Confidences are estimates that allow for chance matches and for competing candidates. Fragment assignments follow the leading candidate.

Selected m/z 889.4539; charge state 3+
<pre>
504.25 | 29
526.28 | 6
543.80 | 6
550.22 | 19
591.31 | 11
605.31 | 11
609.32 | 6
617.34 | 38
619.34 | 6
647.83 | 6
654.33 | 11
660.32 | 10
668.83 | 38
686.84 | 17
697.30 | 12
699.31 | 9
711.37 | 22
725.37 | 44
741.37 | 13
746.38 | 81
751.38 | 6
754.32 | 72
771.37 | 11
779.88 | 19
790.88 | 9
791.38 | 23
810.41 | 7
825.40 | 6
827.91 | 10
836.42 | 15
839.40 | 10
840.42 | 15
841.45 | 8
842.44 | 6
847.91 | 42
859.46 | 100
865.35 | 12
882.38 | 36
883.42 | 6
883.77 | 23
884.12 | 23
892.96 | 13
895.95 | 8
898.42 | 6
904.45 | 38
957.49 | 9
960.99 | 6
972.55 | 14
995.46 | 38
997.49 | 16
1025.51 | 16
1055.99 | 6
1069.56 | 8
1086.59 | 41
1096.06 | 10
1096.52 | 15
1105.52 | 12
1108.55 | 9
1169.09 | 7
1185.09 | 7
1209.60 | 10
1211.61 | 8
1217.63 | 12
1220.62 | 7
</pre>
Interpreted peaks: 504.25 is y4 | 617.34 is y5 | 746.38 is y6 | 859.46 is y7 | 972.55 is y8 | 1086.59 is y9 | 543.80 is y9^2 | 1217.63 is y10 | 609.32 is y10^2 | 997.49 is y16^2 | 810.41 is b7 | 668.83 is b11^2 | 725.37 is b12^2 | 790.88 is b13^2 | 847.91 is b14^2 | 904.45 is b15^2 | 960.99 is b16^2 | 1025.51 is b17^2 | 841.45 is y7-18 | 842.44 is y7-17 | 1069.56 is y9-17 | 1211.61 is y20-17^2 | 660.32 is b11-17^2 | 839.40 is b14-17^2 | 895.95 is b15-17^2 | 883.77 is precursor-17^3
Proposed peptide: LNAQVFHWPENIMNILELNQSR (possible, 45%) or LNAQVFHWPENIMNILEINQSR (possible, 45%)
I/L variants: identical fragment masses.
Measured neutral mass: 2665.340 Da

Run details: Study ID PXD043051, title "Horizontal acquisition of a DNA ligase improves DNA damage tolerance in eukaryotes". The sample originates from Adineta vaga. Sample details: material: whole animal soluble protein extract. Cleaved with trypsin. Data acquired on timsTOF Pro.